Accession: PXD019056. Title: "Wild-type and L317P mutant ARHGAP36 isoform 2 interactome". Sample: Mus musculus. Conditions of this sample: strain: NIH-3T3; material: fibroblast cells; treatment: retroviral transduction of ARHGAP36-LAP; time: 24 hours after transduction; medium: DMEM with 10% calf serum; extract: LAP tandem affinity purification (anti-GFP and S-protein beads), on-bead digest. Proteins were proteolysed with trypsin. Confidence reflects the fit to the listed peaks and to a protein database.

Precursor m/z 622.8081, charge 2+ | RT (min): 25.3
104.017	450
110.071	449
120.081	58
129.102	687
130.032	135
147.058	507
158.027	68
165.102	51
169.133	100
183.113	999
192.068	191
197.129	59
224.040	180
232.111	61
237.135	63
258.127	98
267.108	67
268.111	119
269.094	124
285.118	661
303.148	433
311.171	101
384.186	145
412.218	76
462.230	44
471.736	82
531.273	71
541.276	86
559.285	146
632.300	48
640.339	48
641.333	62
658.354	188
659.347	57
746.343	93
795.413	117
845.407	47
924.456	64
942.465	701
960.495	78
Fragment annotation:
* 110.071 = imm H
* 120.081 = imm F
* 147.058 = a1
* 169.133 = int PV-CO
* 197.129 = int PV
* 237.135 = int VH
* 267.108 = y2-H2O
* 285.118 = y2
* 303.148 = b2
* 311.171 = int PVN
* 384.186 = y3
* 412.218 = int PVNT
* 462.230 = int VNTF
* 471.736 = y8++
* 559.285 = int PVNTF
* 632.300 = y5
* 658.354 = int PVNTFV
* 746.343 = y6
* 845.407 = y7
* 924.456 = y8-H2O
* 942.465 = y8
* 960.495 = b8
Peptide candidates:
* C(pam)KPVNTFVHE (prob. 0.99)
Explained intensity: 54% | Cleavages seen: 6 of 9 | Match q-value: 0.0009 | Measured neutral mass: 1243.602 Da